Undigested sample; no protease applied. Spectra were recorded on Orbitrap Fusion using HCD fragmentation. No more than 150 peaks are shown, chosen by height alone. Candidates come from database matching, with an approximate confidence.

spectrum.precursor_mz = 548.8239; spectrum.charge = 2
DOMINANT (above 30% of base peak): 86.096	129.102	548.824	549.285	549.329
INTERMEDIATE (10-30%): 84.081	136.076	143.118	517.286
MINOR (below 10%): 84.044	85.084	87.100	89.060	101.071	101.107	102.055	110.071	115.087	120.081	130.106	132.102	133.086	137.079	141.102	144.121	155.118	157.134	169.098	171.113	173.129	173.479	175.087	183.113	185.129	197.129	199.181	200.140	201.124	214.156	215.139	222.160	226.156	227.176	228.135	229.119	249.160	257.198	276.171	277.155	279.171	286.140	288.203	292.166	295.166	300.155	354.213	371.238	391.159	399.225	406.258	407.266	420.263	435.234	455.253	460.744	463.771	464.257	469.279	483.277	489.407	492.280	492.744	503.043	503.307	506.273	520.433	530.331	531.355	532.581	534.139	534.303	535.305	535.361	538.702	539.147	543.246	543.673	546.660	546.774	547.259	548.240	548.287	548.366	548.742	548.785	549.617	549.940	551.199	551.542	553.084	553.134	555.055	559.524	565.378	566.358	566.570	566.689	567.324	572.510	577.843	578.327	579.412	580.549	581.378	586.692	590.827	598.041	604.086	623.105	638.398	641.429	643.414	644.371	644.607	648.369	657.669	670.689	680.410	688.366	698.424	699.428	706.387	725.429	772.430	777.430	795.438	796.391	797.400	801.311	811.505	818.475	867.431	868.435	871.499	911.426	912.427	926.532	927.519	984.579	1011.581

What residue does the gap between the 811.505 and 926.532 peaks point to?
Here the gap is 115.027, a match for aspartate (D) with its residue mass of 115.027.

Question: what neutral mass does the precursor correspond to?
1095.633 Da, the result of (m/z minus 1.00728) times 2.

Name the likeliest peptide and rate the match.
1) GLDIYKKFL: confident

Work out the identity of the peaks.
84.081 imm. K-17, 85.084 imm. K-17+i, 86.096 imm. L/I, 87.100 imm. L/I+i, 101.107 imm. K, 120.081 imm. F, 132.102 y1, 136.076 imm. Y, 137.079 imm. Y+i, 143.118 a2, 144.121 a2+i, 171.113 b2, 279.171 y2, 286.140 b3, 399.225 b4, 406.258 y6(2+), 407.266 y3, 420.263 internal YKK, 463.771 y7(2+), 483.277 b8(2+), 535.361 y4, 548.824 precursor(2+), 549.329 precursor(2+)+i, 698.424 y5, 699.428 y5+i, 811.505 y6, 818.475 b7, 926.532 y7